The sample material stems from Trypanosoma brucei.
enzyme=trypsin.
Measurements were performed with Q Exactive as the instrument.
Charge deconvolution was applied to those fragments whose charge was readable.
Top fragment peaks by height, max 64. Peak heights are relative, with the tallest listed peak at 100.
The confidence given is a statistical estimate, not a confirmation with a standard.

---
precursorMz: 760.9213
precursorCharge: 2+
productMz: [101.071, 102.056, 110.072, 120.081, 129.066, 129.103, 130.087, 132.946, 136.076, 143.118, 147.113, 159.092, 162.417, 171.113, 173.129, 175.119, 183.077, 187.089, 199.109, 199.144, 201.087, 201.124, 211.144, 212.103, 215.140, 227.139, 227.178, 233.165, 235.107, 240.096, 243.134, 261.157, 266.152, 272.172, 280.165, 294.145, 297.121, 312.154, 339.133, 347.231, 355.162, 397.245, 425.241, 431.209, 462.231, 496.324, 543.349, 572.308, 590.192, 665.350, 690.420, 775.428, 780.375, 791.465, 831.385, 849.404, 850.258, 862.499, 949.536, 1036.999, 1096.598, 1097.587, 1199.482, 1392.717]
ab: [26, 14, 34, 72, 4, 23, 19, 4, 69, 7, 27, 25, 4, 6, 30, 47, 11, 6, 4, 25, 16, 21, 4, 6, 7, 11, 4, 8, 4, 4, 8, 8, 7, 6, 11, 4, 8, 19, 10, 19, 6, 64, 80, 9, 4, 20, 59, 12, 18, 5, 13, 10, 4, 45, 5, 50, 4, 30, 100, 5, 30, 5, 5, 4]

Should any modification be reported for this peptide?
Yes, the peptide has cyclisation to pyroglutamate on the N-terminus.

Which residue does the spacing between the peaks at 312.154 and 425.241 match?
For a gap of 113.087, the match is leucine or isoleucine (L/I), with residue mass 113.084.

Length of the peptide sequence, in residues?
14 residues.

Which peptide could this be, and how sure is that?
[-17.0265]-QSLLFSATFPVTVK, probability 0.99

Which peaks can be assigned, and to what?
y1 = 147.113, y3 = 347.231, y5 = 543.349, y6 = 690.420, y7 = 791.465, y8 = 862.499, y9 = 949.536, y10 = 1096.598, b3 = 312.154, b4 = 425.241, b5 = 572.308, y1-H2O = 129.103, y1-NH3 = 130.087, b3-H2O = 294.145, a4 = 397.245, internal SL-CO = 173.129, internal SL = 201.124, internal LF-CO = 233.165, internal FS = 235.107, internal LF = 261.157, Q immonium = 101.071, F immonium = 120.081

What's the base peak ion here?
m/z 949.536 is due to y9, that is, the last 9 residues (SATFPVTVK), charge 1+.

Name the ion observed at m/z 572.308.
Assignment for m/z 572.308: b5, i.e. the first 5 residues (QSLLF), charge 1+.

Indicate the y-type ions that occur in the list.
y1, y3, y5, y6, y7, y8, y9 and y10.